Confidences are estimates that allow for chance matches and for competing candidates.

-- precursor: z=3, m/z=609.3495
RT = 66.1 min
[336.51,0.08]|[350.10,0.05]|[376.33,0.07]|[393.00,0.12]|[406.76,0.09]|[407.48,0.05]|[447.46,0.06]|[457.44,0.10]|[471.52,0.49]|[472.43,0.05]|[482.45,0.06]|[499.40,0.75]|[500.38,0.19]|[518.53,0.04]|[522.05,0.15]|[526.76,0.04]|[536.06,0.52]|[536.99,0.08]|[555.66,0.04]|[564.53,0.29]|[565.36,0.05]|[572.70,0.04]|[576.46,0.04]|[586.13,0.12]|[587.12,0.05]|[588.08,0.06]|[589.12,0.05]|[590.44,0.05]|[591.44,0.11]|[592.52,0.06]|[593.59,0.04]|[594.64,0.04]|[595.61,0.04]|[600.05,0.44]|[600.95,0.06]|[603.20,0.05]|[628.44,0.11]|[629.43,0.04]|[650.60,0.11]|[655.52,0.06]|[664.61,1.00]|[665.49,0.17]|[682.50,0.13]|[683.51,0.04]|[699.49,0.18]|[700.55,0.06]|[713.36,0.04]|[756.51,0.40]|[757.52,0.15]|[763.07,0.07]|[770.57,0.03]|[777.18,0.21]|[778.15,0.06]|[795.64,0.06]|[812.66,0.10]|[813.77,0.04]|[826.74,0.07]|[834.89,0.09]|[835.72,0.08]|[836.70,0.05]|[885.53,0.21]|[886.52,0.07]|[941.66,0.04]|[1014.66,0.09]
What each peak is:
y5 628.44
y6 699.49
y7 756.51
y8 885.53
y9 1014.66
b5 812.66
b5^2 406.76
b6 941.66
b7^2 536.06
b9^2 600.05
b12^2 777.18
b13^2 826.74
b5-NH3 795.64
a2 or b6^2 471.52
y4 or b2 499.40
y10^2 or b8^2 564.53
y12^2 or b10^2 664.61
b4-NH3 or y6-NH3 682.50
y5 isotope 629.43
y6 isotope 700.55
y7 isotope 757.52
b5 isotope 813.77
y8 isotope 886.52
Leading candidate: [TMT6plex]-RLSLIEEGAEPQVR 0.99
Mods: a TMT 6/10/11-plex tag on the N-terminus
Formula: C76[13C]4H137N22[15N]O25
Share of listed intensity explained: 66%
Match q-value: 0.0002
Neutral mass: 1825.027 Da

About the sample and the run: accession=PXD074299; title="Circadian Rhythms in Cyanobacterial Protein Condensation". Taxon: Synechococcus elongatus PCC 7942 = FACHB-805. Sample details: strain: PCC 7942; time: dawn; extract: soluble supernatant fraction. Protease for the digest: trypsin. Fragmentation was carried out by CID, with Orbitrap Fusion Lumos as the instrument. MS2 resolution: low (0.5 m/z tolerance).